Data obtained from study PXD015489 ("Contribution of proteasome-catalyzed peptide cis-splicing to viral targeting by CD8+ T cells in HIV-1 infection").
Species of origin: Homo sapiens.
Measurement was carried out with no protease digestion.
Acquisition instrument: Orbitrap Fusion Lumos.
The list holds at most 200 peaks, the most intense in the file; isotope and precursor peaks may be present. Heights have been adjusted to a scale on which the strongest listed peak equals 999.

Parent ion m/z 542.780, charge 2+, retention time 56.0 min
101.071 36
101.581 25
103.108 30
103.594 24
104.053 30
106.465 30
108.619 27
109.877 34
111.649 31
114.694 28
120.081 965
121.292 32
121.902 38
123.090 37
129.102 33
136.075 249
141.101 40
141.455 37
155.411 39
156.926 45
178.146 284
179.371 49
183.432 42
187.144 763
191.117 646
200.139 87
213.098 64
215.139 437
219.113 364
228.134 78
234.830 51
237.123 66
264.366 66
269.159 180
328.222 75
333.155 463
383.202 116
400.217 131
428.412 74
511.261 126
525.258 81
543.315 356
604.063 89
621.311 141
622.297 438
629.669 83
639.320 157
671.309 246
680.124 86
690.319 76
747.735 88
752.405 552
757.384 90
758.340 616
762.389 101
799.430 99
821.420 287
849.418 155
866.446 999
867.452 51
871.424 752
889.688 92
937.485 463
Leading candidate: FANLQQNHL
Probability correct: 99%
Modified residues: none; Elemental formula: C48H73N15O14; Bonds covered: 7 of 8; Protein's organism: Homo sapiens; Precursor neutral mass: 1083.545 Da; Residues whose order the peaks leave open: H8-L9
Fragment annotation: imm. Q at 101.07 | imm. F at 120.08 | a2 at 191.12 | int NL-28 at 200.14 | b2 at 219.11 | int NL at 228.13 | y2 at 269.16 | b3 at 333.16 | y3 at 383.20 | y4 at 511.26 | y5-17 at 622.30 | y5 at 639.32 | y6 at 752.41 | y7-17 at 849.42 | y7 at 866.45 | y7 isotope at 867.45 | y8 at 937.49